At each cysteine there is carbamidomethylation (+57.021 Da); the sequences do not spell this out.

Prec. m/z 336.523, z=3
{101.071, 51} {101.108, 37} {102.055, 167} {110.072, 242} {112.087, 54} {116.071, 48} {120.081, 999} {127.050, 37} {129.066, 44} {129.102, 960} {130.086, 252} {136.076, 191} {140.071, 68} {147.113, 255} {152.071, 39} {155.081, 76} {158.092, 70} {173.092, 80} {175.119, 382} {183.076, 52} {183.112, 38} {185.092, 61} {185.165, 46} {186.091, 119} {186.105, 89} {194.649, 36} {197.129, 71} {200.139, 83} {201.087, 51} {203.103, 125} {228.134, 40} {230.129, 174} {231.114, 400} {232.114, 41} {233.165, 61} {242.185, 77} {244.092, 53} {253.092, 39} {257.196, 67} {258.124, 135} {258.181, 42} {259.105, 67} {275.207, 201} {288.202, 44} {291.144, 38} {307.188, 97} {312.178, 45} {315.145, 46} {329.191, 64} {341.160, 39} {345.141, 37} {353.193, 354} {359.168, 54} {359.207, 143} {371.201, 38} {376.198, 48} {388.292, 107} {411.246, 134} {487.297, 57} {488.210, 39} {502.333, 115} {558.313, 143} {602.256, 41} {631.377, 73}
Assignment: QFTENIKK (confidence 99%)
Elemental formula: C45H74N12O14
Share of listed intensity explained: 48%
Backbone bonds with an ion: 5 of 7
Source protein: MICOS complex subunit mic60 (mic60, Q7SFD8)
Residues: 449-456
Neutral mass: 1006.547 Da
Order not shown by the fragments: Q1-T3
Peak labels:
{101.071, 51} [a1] {101.108, 37} [K immonium] {102.055, 167} [E immonium] {110.072, 242} [n/a] {112.087, 54} [n/a] {116.071, 48} [n/a] {120.081, 999} [F immonium] {127.050, 37} [n/a] {129.066, 44} [n/a] {129.102, 960} [y1-H2O] {130.086, 252} [y1-NH3] {136.076, 191} [n/a] {140.071, 68} [n/a] {147.113, 255} [y1] {152.071, 39} [n/a] {155.081, 76} [n/a] {158.092, 70} [n/a] {173.092, 80} [n/a] {175.119, 382} [n/a] {183.076, 52} [n/a] {183.112, 38} [n/a] {185.092, 61} [n/a] {185.165, 46} [n/a] {186.091, 119} [n/a] {186.105, 89} [n/a] {194.649, 36} [y3^2+] {197.129, 71} [n/a] {200.139, 83} [n/a] {201.087, 51} [n/a] {203.103, 125} [n/a] {228.134, 40} [n/a] {230.129, 174} [n/a] {231.114, 400} [n/a] {232.114, 41} [n/a] {233.165, 61} [n/a] {242.185, 77} [n/a] {244.092, 53} [n/a] {253.092, 39} [n/a] {257.196, 67} [y2-H2O] {258.124, 135} [b2-H2O] {258.181, 42} [y2-NH3] {259.105, 67} [b2-NH3] {275.207, 201} [y2] {288.202, 44} [n/a] {291.144, 38} [n/a] {307.188, 97} [y5-H2O^2+] {312.178, 45} [n/a] {315.145, 46} [n/a] {329.191, 64} [n/a] {341.160, 39} [n/a] {345.141, 37} [internal-TEN] {353.193, 354} [n/a] {359.168, 54} [b3-H2O] {359.207, 143} [n/a] {371.201, 38} [n/a] {376.198, 48} [n/a] {388.292, 107} [y3] {411.246, 134} [n/a] {487.297, 57} [n/a] {488.210, 39} [b4-H2O] {502.333, 115} [y4] {558.313, 143} [n/a] {602.256, 41} [b5-H2O] {631.377, 73} [y5]

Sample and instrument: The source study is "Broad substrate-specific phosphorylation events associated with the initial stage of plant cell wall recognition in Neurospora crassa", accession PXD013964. Taxonomy: Neurospora crassa. Conditions of this sample: strain: FGSC 2489; genotype: wild type; medium: Vogel's salts, pre-grown on 2% sucrose; treatment: glucomannodextrins; dose: 2 mM; time: 2 minute. Protease for the digest: trypsin. Acquired on Q Exactive.